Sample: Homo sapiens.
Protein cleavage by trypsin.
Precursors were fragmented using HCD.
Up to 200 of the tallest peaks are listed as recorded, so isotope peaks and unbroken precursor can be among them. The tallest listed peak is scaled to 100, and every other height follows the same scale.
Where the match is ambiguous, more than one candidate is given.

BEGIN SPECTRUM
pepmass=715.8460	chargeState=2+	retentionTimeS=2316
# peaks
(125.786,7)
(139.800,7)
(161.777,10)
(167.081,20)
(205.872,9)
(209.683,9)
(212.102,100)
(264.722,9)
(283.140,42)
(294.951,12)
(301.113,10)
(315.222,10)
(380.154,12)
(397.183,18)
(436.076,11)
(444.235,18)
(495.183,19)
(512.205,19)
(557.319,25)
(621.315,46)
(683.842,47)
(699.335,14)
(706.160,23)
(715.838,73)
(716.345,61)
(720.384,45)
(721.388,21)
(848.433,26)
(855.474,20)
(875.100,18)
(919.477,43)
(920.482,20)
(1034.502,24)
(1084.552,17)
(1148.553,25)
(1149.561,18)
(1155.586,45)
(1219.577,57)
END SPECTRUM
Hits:
1. PNANDAQVLM(+15.99)WR: 0.99
PTMs: oxidation on M10
Calculated monoisotopic mass: 1429.6772 Da
Observed mass: 1429.677 Da
Residues whose order the peaks leave open: P1-N2, L9-R12
Annotation:
| m/z | ion |
|---|---|
| 212.102 | b2 |
| 715.838 | prec 2+ |
| 716.345 | prec 2+ iso1 |
| 1219.577 | y10 |
| 683.842 | prec-CH4SO 2+ |
| 621.315 | y4 |
| 720.384 | y5 |
| 1155.586 | y10-CH4SO |
| 919.477 | y7 |
| 283.140 | b3 |
| 848.433 | y6 |
| 1148.553 | y9 |
| 557.319 | y4-CH4SO |
| 1034.502 | y8 |
| 721.388 | y5 iso1 |
| 920.482 | y7 iso1 |
| 855.474 | y7-CH4SO |
| 512.205 | b5 |
| 495.183 | b5-NH3 |
| 444.235 | y3-CH4SO |
| 1149.561 | y9 iso1 |
| 397.183 | b4 |
| 1084.552 | y9-CH4SO |
| 380.154 | b4-NH3 |
| 301.113 | int. AND |